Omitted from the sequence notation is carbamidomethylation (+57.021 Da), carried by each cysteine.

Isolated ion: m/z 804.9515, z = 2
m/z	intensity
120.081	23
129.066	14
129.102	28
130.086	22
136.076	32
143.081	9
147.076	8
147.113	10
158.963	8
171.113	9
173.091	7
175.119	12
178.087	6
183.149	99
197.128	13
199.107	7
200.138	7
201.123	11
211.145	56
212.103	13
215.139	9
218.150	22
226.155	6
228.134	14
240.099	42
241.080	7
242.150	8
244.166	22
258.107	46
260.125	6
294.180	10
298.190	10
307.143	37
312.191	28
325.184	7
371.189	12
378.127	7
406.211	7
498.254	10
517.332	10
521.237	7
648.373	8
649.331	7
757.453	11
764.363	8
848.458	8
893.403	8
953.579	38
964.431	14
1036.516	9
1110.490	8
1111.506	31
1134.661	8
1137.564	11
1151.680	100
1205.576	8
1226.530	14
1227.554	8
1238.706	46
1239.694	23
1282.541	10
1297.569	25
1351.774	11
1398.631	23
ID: EQLSPTPVLLEINR 90%
Chemical formula: C71H121N19O23; Precursor mass error: +0.1 ppm; Backbone bonds with an ion: 6 of 13; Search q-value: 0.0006; Observed mass: 1607.888 Da; Stretches of unproven order: E1-Q2, P5-T6, P7-V8, L9-N13
Matched peaks:
175.119,y(1)
240.099,b(2)-H2O
241.080,b(2)-NH3
258.107,b(2)
371.189,b(3)
757.453,y(6)
953.579,y(8)
1134.661,y(10)-NH3
1151.680,y(10)
1238.706,y(11)
1351.774,y(12)

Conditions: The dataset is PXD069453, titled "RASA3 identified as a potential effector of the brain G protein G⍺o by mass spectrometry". The sample was sourced from Mus musculus. Experimental condition: material: whole brain lysate immunoprecipitate; treatment: anti-Gαo IP, GTPγS; dose: 100 µM nucleotide; extract: gel plug in-gel tryptic digest. Digest: trypsin. Instrument for these spectra: Q Exactive Plus.